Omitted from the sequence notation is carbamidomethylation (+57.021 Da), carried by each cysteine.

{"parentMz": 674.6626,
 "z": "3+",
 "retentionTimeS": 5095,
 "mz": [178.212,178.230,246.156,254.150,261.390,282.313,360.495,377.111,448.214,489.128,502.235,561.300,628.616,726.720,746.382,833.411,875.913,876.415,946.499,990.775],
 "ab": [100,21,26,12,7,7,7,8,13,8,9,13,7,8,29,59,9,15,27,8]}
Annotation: y2 (246.156), y4 (448.214), y5 (561.300), y7 (746.382), y8 (833.411), y9 (946.499), y15^2 (875.913), b3-H2O (254.150), y15^2 M+1 (876.415)
Candidates:
1) GTIGDMMQK[GG]LSGQLSDAR: high
Theoretical neutral mass: 2020.9670 Da
Matched intensity: 52%
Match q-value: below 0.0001
From protein: CUE domain-containing protein 2 (CUEDC2, Q9H467)
Protein positions: 74-91
Precursor neutral mass: 2020.966 Da
Order taken from the database: G1-I3, G4-K9, G12-Q13, S15-D16, A17-R18

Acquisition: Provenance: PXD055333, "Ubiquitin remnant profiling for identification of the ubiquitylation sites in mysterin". Organism: Homo sapiens. Recorded for this sample: strain: HEK293T; material: cells; genotype: mysterin wild type overexpression; extract: K-ε-GG ubiquitin remnant peptide enrichment. Peptides were generated by digestion with trypsin. How were the spectra acquired? On Orbitrap Fusion Lumos, using HCD.